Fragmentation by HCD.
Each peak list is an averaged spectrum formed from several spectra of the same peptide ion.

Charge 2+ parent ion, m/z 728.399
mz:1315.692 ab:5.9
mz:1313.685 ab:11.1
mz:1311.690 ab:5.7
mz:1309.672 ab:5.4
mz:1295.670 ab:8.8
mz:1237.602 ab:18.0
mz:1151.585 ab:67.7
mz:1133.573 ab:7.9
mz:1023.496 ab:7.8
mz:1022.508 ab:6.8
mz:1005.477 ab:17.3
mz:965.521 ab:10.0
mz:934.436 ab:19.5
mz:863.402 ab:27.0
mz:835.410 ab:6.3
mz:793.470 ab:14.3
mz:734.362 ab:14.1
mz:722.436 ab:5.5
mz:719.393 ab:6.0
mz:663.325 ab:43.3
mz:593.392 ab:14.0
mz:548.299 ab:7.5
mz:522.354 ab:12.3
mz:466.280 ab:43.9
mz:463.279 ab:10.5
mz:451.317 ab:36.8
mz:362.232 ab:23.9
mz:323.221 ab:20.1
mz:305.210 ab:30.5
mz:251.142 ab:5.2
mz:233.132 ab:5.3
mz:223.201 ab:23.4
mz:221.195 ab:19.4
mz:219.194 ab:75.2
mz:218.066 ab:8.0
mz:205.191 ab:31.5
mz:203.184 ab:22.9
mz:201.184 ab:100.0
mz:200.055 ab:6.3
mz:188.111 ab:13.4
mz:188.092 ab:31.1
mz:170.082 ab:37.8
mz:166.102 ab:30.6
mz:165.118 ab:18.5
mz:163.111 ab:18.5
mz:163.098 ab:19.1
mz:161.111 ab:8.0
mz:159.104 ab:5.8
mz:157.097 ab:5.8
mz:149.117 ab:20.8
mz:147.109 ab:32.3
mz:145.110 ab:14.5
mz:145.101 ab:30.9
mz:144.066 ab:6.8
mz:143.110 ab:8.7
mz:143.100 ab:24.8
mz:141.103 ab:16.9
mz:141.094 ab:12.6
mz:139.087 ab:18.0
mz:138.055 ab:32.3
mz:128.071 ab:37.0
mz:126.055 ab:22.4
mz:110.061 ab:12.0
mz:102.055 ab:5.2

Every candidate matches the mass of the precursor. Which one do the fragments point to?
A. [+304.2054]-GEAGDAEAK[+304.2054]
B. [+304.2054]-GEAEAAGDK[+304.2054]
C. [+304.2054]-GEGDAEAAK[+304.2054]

Option: C; peptide: [+304.2054]-GEGDAEAAK[+304.2054].

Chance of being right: 99%
Annotation: 102.055 Imm-E; 305.210 whole tag; 362.232 b1; 451.317 y1; 463.279 a2; 522.354 y2; 548.299 b3; 593.392 y3; 663.325 b4; 719.393 precursor-H2O++; 722.436 y4; 734.362 b5; 793.470 y5; 835.410 a6; 863.402 b6; 934.436 b7; 965.521 y7; 1005.477 b8